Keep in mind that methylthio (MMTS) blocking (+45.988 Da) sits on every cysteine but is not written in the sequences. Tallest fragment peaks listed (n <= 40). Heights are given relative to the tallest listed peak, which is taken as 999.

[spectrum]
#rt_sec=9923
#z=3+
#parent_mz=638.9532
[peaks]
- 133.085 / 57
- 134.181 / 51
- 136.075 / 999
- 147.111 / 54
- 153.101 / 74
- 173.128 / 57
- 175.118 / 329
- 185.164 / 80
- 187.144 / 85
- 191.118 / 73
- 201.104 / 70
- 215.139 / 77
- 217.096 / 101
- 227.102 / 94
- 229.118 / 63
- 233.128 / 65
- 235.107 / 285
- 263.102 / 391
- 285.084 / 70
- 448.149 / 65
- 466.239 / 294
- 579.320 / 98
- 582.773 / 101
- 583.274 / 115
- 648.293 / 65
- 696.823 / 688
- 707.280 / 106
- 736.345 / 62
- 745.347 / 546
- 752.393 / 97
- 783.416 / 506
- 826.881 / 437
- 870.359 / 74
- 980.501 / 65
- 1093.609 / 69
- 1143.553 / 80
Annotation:
136.08: imm(Y)
175.12: y1
235.11: a2
263.10: b2
285.08: internal-FD(na)
466.24: y4
579.32: y5
582.77: y10++
583.27: y10++ isotope
648.29: y11++
696.82: y12++
707.28: internal-PPMPFD(na)
736.35: y13-H2O++
745.35: y13++
783.42: y7
826.88: y14++
Peptide candidates:
1. FDYPPMPFDGFLFGSR with a sodium ion in place of a proton (+21.982 Da); the site is not settled (90%)
Protein: Fatty acid synthase subunit beta (FAS1, P07149)
Protein positions: 789-804
Protein's organism: Saccharomyces cerevisiae
Measured neutral mass: 1913.838 Da

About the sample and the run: The sample is from Saccharomyces cerevisiae. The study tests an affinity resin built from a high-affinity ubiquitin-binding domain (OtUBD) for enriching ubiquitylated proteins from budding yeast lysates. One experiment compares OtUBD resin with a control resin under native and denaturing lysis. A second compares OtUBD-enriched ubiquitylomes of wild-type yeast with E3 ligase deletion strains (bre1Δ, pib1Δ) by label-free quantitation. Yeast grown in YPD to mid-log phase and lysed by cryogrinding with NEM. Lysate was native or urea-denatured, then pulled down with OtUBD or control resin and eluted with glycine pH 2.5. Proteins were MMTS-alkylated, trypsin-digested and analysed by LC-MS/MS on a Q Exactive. Sample conditions: material: whole cell lysate, affinity pulldown eluate; medium: YPD; time: mid-exponential phase. Digestion protease: trypsin. The peptides were measured on Q Exactive.